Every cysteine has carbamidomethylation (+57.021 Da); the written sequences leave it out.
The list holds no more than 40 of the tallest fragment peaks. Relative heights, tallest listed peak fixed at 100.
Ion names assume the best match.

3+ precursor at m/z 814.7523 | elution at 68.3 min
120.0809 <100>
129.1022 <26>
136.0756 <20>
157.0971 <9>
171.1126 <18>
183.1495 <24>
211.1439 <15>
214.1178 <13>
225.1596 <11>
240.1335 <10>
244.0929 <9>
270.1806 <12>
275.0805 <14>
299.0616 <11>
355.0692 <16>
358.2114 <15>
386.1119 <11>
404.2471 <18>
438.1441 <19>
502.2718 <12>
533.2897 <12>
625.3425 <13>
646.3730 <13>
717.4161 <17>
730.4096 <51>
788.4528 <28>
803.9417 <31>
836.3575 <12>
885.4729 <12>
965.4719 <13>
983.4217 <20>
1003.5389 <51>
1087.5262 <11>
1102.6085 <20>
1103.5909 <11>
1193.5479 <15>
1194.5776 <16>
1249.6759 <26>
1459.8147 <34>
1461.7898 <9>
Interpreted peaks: 120.08 is imm F, 129.10 is y1-H2O, 136.08 is imm Y, 157.10 is internal GV, 171.11 is b2, 183.15 is internal PI-CO, 211.14 is internal PI, 244.09 is internal EN, 270.18 is b3, 275.08 is internal NC, 358.21 is internal FPI, 404.25 is y3, 438.14 is internal NCY, 502.27 is y9 2+, 533.29 is y4, 625.34 is y11 2+, 646.37 is y5, 717.42 is y6, 730.41 is y13 2+, 788.45 is y7, 803.94 is y14 2+, 836.36 is b7, 885.47 is y15 2+, 983.42 is b8, 1003.54 is y9, 1102.61 is y10, 1193.55 is b10, 1249.68 is y11, 1459.81 is y13
Proposed peptides:
* LGVENCYFPIFVSQAALEKEK	very high, 99%
Mods: only the fixed ones; Chemical formula: C112H172N26O33S; Precursor mass error: +2.0 ppm; Explained intensity: 83%; Backbone bonds with an ion: 13 of 20; Source protein: Bifunctional glutamate/proline--tRNA ligase (Eprs1, Q8CGC7)

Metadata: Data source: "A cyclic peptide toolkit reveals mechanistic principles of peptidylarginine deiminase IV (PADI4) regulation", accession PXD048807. The biological material was derived from Mus musculus. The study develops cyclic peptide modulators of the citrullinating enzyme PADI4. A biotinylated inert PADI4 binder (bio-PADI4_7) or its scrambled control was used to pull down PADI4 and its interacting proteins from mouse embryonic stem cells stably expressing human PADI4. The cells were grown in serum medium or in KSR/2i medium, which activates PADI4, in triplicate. Sample conditions: strain: E14 mouse embryonic stem cells; material: cell lysate; genotype: stable expression of human PADI4; extract: cyclic peptide pull-down. Peptides were produced with trypsin as the protease. The instrument in this experiment was Q Exactive; ions were fragmented by HCD.